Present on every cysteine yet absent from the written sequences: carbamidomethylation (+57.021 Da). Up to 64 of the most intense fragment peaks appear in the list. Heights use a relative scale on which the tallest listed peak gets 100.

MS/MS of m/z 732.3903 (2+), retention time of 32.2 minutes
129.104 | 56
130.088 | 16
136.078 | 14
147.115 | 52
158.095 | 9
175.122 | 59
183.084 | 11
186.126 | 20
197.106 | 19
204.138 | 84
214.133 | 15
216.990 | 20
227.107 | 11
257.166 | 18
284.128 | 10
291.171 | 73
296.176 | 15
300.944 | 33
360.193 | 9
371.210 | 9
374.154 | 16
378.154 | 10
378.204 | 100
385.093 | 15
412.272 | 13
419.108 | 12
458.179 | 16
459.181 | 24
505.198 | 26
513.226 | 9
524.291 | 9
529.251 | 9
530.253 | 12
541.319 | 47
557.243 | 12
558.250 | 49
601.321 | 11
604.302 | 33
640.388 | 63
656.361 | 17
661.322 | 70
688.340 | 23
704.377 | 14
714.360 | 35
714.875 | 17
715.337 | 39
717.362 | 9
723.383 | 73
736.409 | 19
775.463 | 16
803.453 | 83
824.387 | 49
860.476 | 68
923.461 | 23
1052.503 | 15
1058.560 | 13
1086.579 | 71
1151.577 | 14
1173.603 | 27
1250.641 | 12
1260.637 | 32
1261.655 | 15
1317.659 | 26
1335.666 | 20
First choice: GRVVEVYGPESSGK
Est. probability: 0.99
PTMs: none; Chemical formula: C63H102N18O22; Monoisotopic mass: 1462.7416 Da; Precursor mass error: +16.7 ppm; Explained intensity: 67%; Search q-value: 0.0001; Organism: Brochothrix thermosphacta; Neutral mass: 1462.766 Da; Residues whose order the peaks leave open: G1-R2, P9-E10
Interpreted peaks: 129.10 is y1-H2O; 130.09 is y1-NH3; 136.08 is imm(Y); 147.12 is y1; 186.13 is y2-H2O; 197.11 is b2-NH3; 204.14 is y2; 214.13 is b2; 227.11 is internal PE; 284.13 is internal GPE; 291.17 is y3; 296.18 is b3-NH3; 360.19 is y4-H2O; 378.20 is y4; 412.27 is b4; 524.29 is b5-NH3; 541.32 is b5; 604.30 is y6; 640.39 is b6; 661.32 is y7; 723.38 is prec-H2O(2+); 775.46 is a7; 803.45 is b7; 824.39 is y8; 860.48 is b8; 923.46 is y9; 1052.50 is y10; 1086.58 is b10; 1151.58 is y11; 1173.60 is b11; 1250.64 is y12; 1260.64 is b12; 1317.66 is b13

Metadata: Conditions of this sample: material: bacterial cells; medium: meat simulation medium; time: exponential growth phase. The proteins underwent trypsin digestion. Instrument: Q Exactive HF-X; fragmentation: HCD.